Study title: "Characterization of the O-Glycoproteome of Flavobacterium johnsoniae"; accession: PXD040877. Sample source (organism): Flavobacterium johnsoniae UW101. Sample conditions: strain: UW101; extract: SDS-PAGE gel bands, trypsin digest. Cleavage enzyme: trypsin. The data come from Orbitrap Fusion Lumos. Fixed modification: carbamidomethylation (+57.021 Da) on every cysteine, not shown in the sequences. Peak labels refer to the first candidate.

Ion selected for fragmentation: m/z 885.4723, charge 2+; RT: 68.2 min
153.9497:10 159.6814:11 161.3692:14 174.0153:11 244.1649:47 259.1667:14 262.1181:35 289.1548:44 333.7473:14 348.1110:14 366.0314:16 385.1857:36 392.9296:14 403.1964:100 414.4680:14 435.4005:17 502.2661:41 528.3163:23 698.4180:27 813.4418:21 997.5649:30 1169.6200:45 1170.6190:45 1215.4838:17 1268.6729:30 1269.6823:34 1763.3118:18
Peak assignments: 244.1649 = y2 | 528.3163 = y5 | 698.4180 = y7 | 813.4418 = y8 | 997.5649 = y10 | 1169.6200 = y12 | 1268.6729 = y13 | 289.1548 = b2 | 403.1964 = b3 | 502.2661 = b4 | 385.1857 = b3-H2O | 262.1181 = internal-FN | 1170.6190 = y12+i | 1269.6823 = y13+i
Potential peptides:
#1 [Formyl]-LFNVVGDAIDGLGNLPK [probable]
Modifications: formylation on the N-terminus; Elemental formula: C80H128N20O25; Error: -3.3 ppm; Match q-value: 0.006; Organism: Flavobacterium johnsoniae; Order not fixed by the main ion series: L1-F2, G6-D7, A8-I9, G11-L12, G13-L15, P16-K17